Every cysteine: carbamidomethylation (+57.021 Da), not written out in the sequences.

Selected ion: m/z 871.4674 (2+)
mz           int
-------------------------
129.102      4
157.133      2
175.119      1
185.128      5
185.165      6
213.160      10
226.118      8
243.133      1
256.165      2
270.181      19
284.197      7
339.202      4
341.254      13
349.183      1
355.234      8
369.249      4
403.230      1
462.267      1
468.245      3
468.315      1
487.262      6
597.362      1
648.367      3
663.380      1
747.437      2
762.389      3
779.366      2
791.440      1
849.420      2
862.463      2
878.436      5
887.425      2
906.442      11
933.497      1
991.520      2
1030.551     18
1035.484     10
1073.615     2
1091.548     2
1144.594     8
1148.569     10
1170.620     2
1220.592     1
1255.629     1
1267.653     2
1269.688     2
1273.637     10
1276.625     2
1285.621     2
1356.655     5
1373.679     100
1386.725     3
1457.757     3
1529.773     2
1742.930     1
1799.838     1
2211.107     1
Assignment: LVGVPQLEGSGAFPNTR
ID confidence: 99%
Monoisotopic mass: 1740.9159 Da | Mass error: +2.5 ppm | Matched intensity: 67% | Precursor neutral mass: 1740.920 Da
Assigned peaks: 175.119 is y1, 185.165 is a2, 213.160 is b2, 226.118 is internal PQ, 243.133 is internal LE, 256.165 is internal VGV, 270.181 is b3, 339.202 is internal PQL, 341.254 is a4, 369.249 is b4, 468.245 is internal PQLE, 487.262 is y4, 762.389 is y7, 849.420 is y8, 862.463 is prec-H2O(2+), 906.442 is y9, 1035.484 is y10, 1148.569 is y11, 1276.625 is y12, 1356.655 is y13-NH3, 1373.679 is y13, 1529.773 is y15

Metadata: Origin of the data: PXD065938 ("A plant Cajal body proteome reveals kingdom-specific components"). Sample: Nicotiana benthamiana. The protein sample was treated with trypsin for digestion. Where isotope peaks gave a fragment's charge, it was converted to its singly charged m/z.